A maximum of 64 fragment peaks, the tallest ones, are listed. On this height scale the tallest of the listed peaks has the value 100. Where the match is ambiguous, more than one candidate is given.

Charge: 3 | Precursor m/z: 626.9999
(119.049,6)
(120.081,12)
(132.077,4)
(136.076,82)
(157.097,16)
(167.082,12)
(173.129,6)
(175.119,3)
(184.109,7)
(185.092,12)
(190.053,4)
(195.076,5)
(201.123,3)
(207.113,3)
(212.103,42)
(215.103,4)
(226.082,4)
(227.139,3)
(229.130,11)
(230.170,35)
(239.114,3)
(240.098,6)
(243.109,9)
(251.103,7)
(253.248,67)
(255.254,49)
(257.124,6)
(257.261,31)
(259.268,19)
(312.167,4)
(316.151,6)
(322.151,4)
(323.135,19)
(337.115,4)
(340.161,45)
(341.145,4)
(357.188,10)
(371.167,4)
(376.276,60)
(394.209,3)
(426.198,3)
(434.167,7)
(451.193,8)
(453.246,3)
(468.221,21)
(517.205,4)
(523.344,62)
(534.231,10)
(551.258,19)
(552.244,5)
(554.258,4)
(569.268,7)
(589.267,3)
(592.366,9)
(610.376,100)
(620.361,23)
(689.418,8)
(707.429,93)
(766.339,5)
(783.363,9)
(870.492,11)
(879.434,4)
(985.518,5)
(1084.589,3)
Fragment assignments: 376.276 is y1 +K[TMT6plex]; 523.344 is y2 +F; 610.376 is y3 +S; 707.429 is y4 +P; 870.492 is y5 +Y; 985.518 is y6 +D; 1084.589 is y7 +V; 227.139 is b2 +[Acetyl]-AL; 592.366 is y3-H2O; 689.418 is y4-H2O; 157.097 is int PS-CO; 167.082 is int PS-H2O; 173.129 is int TV-CO; 184.109 is int PN-CO; 185.092 is int PS; 201.123 is int TV; 212.103 is int PN; 215.103 is int VD; 229.130 is int QQ-CO; 243.109 is int NQ; 257.124 is int QQ; 316.151 is int TVD; 340.161 is int PNQ; 371.167 is int NQQ; 453.246 is int LPNQ; 468.221 is int PNQQ; 569.268 is int PNQQT; 120.081 is imm. F; 136.076 is imm. Y; 230.170 is intact tag
Assignment: [Acetyl]-ALPNQQTVDYPSFK[TMT6plex] (confidence 99%)
Modified residues: acetylation on the N-terminus and a TMT 6/10/11-plex tag on K14
Formula: C83[13C]4H132N19[15N]O26
Monoisotopic mass: 1877.9726 Da
Precursor error: +2.8 ppm
Explained intensity: 66%
Measured neutral mass: 1877.978 Da
Order taken from the database: A1-L2, P3-T7

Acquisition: Sampled organism(s): Lathyrus oleraceus subsp. oleraceus. Experimental condition: material: seed protein isolate. Cleaved with trypsin. Instrument used: Q Exactive.